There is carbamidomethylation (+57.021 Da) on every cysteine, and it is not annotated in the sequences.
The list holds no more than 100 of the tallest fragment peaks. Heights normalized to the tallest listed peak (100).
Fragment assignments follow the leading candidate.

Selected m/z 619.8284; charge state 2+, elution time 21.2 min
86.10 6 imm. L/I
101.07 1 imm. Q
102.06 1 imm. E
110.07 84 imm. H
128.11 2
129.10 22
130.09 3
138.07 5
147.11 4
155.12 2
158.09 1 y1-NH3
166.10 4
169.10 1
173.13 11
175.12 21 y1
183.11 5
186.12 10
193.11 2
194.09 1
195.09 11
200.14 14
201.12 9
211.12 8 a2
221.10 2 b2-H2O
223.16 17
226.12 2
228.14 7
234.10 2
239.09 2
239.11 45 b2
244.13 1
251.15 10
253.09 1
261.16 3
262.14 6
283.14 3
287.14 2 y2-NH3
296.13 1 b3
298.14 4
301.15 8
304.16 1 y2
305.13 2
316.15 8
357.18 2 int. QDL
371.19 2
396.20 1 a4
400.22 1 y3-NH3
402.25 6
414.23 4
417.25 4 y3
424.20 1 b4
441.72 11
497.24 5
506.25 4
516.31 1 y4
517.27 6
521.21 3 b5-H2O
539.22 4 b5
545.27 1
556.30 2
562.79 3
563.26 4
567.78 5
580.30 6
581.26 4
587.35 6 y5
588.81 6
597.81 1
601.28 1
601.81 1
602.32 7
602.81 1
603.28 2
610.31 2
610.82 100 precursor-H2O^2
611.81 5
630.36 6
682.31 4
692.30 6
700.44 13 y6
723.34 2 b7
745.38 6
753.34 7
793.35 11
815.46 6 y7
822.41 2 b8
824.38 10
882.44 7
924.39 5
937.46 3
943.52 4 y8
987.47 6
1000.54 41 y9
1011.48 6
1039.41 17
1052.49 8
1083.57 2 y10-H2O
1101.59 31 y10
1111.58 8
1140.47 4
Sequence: HTGQDLAVIER
Conf.: 99%
Other contenders: n/a
Error: +0.6 ppm
Intensity explained: 51%
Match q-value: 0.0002
From protein: ATP-dependent Clp protease proteolytic subunit (PSYICH_LOCUS4541, A0A9P0GB64)
Protein positions: 186-196
Taxon: Psylliodes chrysocephalus
Neutral mass: 1237.642 Da

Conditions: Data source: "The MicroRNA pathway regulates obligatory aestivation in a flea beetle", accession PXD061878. The sample analysed here came from Psylliodes chrysocephalus. The sample: material: whole body, adult females (pool of 4). Enzyme used for proteolysis: trypsin. Spectra from Q Exactive, fragmentation method HCD.